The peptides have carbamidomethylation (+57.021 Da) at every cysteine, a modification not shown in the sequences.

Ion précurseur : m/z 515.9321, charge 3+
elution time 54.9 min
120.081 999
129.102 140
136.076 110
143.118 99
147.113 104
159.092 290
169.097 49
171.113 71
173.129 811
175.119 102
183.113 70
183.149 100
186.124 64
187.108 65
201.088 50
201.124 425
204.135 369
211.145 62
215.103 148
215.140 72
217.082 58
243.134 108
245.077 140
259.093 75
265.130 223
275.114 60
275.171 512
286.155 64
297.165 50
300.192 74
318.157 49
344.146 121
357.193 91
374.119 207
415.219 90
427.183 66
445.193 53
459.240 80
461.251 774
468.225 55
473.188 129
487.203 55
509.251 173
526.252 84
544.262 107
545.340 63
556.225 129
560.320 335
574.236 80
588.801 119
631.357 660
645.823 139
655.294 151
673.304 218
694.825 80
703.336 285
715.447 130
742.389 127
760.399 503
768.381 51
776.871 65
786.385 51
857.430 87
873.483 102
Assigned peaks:
- y1 +K, 147.11
- y2 +G, 204.14
- y3 +A, 275.17
- y4 +W, 461.25
- y5 +V, 560.32
- y6 +A, 631.36
- y7 +E, 760.40
- y8 +L, 873.48
- b2 +TV, 201.12
- b3 +V, 300.19
- b4 +D, 415.22
- b5 +E, 544.26
- b6 +E, 673.30
- b7 +L, 786.39
- y1-H2O, 129.10
- y2-H2O, 186.12
- y2-NH3, 187.11
- y7-H2O, 742.39
- b2-H2O, 183.11
- b5-H2O, 526.25
- b6-H2O, 655.29
- b7-H2O, 768.38
- a2, 173.13
- internal-AV-CO, 143.12
- internal-AV, 171.11
- internal-EA, 201.09
- internal-VD, 215.10
- internal-EL-CO, 215.14
- internal-DE-CO, 217.08
- internal-EL, 243.13
- internal-DE, 245.08
- internal-EE, 259.09
- internal-VW, 286.16
- internal-VDE, 344.15
- internal-AVW, 357.19
- internal-DEE, 374.12
- internal-VDEE, 473.19
- internal-DEEL, 487.20
- imm(W), 159.09
Best match: TVVDEELEAVWAGK
Confidence: 99%
Other possibilities: nothing close
Modified residues: none
Chemical formula: C69H108N16O24
Calculated monoisotopic mass: 1544.7722 Da
Share of listed intensity explained: 69%
From protein: sn-glycerol-3-phosphate-binding periplasmic protein UgpB (ugpB, Q0K995)
Residues the ladder does not order: T1-V2

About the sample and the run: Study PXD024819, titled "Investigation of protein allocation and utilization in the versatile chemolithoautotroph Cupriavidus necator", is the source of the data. The biological material was derived from Cupriavidus necator H16. Recorded for this sample: strain: H16 (DSM 428); genome: GCA_000009285.2; material: whole cells; setting: chemostat steady state; medium: minimal medium, ammonium limitation (fructose carbon source); dilution rate: 0.25 per hour. Digestion was done with trypsin. Acquired on Q Exactive HF with HCD.